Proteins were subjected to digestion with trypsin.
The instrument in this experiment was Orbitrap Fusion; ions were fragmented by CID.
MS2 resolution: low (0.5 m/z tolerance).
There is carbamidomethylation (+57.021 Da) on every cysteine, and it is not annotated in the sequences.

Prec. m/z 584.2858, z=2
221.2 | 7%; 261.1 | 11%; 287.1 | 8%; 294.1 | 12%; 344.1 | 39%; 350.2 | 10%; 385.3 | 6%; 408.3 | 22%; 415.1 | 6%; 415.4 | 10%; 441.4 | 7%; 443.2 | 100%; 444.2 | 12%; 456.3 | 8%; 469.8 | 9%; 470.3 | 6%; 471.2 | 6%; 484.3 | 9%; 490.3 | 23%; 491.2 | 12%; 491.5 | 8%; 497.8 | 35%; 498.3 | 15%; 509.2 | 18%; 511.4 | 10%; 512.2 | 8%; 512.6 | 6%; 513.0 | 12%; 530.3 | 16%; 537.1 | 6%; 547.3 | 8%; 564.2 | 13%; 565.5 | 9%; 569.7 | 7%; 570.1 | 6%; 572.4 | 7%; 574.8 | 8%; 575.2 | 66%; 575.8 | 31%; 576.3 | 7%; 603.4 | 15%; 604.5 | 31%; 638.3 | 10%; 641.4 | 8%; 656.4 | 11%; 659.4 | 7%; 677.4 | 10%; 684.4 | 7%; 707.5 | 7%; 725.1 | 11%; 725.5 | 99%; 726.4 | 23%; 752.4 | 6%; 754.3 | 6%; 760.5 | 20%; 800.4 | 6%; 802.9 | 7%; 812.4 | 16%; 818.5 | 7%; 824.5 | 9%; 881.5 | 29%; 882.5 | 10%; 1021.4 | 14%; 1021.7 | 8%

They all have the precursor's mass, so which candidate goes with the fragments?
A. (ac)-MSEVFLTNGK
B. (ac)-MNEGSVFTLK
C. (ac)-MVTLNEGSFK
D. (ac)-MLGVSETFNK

Select D ((ac)-MLGVSETFNK).

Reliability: 99%
Peaks accounted for: {"261.1": "y2", "287.1": "b2", "344.1": "b3", "408.3": "y3", "415.1": "a4", "441.4": "y8^2", "443.2": "b4", "444.2": "b4 iso1", "497.8": "y9^2", "509.2": "y4", "530.3": "b5", "575.2": "parent-18^2", "638.3": "y5", "641.4": "b6-18", "659.4": "b6", "707.5": "y6-18", "725.5": "y6", "726.4": "y6 iso1", "760.5": "b7", "824.5": "y7", "881.5": "y8", "882.5": "y8 iso1", "1021.4": "b9"}